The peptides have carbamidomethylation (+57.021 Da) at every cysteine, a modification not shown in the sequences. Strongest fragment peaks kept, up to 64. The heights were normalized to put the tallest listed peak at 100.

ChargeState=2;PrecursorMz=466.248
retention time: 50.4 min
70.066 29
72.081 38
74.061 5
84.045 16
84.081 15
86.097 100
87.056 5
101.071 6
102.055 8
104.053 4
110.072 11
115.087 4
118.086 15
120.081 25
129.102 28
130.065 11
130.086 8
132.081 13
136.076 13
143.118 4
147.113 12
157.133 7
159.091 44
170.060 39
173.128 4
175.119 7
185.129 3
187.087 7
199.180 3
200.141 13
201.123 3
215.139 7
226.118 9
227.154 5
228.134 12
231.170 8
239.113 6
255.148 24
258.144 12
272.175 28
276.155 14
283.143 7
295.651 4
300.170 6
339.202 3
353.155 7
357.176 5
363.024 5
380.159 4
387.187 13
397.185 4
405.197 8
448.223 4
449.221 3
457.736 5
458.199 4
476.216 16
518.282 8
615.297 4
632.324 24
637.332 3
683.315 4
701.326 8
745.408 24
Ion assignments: 147.113: y1+ +K; 276.155: y2+ +E; 405.197: y3+ +E; 518.282: y4+ +I; 632.324: y5+ +N; 745.408: y6+ +L; 300.170: b2+ +WL; 129.102: y1-H2O+; 130.086: y1-NH3+; 258.144: y2-H2O+; 387.187: y3-H2O+; 615.297: y5-NH3+; 397.185: b3-NH3+; 272.175: a2+; 457.736: precursor-NH3++; 357.176: internal NIE; 84.045: immonium E-H2O; 84.081: immonium K-NH3; 86.097: immonium L/I; 87.056: immonium N; 102.055: immonium E; 159.091: immonium W
Match: WLNIEEK (0.99)
Mods: none; Chemical formula: C43H66N10O13; Matched intensity: 49%; Protein: Complement C5 (C5, P01031); Organism: Homo sapiens; Precursor neutral mass: 930.481 Da; Peptide ends: one end was not made by the enzyme; Order taken from the database: none

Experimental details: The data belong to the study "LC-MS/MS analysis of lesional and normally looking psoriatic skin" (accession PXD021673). Derived from Homo sapiens. The sample: material: healthy skin; clinical group: healthy volunteer. Proteins were proteolysed with trypsin. Instrument = Q Exactive; fragmentation = HCD.